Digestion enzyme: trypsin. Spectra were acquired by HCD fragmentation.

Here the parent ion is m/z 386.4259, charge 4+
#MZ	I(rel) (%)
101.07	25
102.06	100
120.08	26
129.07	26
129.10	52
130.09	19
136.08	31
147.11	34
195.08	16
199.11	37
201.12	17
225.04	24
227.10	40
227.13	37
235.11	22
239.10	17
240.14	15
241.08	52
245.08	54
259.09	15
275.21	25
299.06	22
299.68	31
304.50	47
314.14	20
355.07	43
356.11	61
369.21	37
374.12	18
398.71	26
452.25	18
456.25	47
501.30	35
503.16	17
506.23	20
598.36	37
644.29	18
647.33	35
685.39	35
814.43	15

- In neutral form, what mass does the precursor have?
  By the relation M = (m/z − 1.00728) × 4, M is 1541.674 Da.

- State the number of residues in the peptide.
  It contains 13 residues.

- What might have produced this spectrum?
  EEDEEPESPPEKK (0.99)

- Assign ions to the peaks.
  147.11 [y1] | 275.21 [y2] | 501.30 [y4] | 598.36 [y5] | 299.68 [y5^2+] | 685.39 [y6] | 814.43 [y7] | 456.25 [y8^2+] | 304.50 [y8^3+] | 259.09 [b2] | 374.12 [b3] | 503.16 [b4] | 129.10 [y1-H2O] | 130.09 [y1-NH3] | 398.71 [y7-H2O^2+] | 241.08 [b2-H2O] | 356.11 [b3-H2O] | 102.06 [a1] | 199.11 [int(EP-CO)] | 227.10 [int(EP)] | 245.08 [int(ED)] | 314.14 [int(PES)] | 452.25 [int(PPEK)]

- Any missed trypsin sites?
  The number of missed sites is 1: after K12.

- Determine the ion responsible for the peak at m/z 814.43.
  What appears at m/z 814.43 is y7, namely the last 7 residues (ESPPEKK), charge 1+.

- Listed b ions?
  b2, b3 and b4.